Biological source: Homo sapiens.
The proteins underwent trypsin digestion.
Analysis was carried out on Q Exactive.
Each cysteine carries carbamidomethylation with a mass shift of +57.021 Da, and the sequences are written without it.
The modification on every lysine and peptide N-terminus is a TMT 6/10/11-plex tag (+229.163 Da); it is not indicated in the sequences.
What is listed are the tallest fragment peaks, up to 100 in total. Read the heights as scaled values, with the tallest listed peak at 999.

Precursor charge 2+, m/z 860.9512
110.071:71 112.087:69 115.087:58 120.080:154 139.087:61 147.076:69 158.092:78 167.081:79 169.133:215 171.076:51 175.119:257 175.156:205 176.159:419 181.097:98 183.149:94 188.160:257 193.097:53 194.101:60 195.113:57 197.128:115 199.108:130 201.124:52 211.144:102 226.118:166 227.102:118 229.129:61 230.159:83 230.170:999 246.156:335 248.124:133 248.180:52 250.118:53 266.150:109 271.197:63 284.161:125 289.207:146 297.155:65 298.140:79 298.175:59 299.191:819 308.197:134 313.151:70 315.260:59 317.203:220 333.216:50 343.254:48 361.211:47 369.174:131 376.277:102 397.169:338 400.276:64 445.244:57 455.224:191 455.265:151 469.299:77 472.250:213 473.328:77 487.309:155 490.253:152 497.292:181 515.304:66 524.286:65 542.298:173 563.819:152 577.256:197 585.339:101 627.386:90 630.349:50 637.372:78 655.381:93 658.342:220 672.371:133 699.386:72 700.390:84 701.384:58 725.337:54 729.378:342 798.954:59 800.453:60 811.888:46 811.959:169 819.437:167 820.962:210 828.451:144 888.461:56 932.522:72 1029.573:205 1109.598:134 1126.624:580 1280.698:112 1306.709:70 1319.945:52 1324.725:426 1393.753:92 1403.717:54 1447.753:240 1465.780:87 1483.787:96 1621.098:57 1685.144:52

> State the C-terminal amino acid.
Arginine (R).

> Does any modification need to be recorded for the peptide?
Yes, this peptide has phosphorylation on S1.

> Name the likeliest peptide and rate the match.
#1 S[+79.9663]PTPPLFSLPEAR	99%

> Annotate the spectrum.
112.087 imm. R-NH3, 120.080 imm. F, 158.092 y1-NH3, 175.119 y1, 229.129 y2-NH3, 230.170 intact tag, 246.156 y2, 298.140 int PEA, 298.175 int SLP, 308.197 int PPL, 369.174 a1, 397.169 b1, 445.244 int PLFS, 455.224 y4-NH3, 455.265 int PPLF, 472.250 y4, 497.292 b3-H3PO4, 542.298 int PPLFS, 563.819 y10^2, 577.256 b3-H2O, 585.339 y5, 655.381 int PPLFSL, 672.371 y6, 811.959 parent-H3PO4^2, 819.437 y7, 932.522 y8, 1029.573 y9, 1109.598 y10-NH3, 1126.624 y10, 1306.709 y12-H2O, 1324.725 y12

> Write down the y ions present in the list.
y1, y2, y4, y5, y6, y7, y8, y9, y10 and y12.

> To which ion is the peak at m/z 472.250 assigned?
The ion observed at m/z 472.250 is y4. It represents the last 4 residues (PEAR), charge 1+.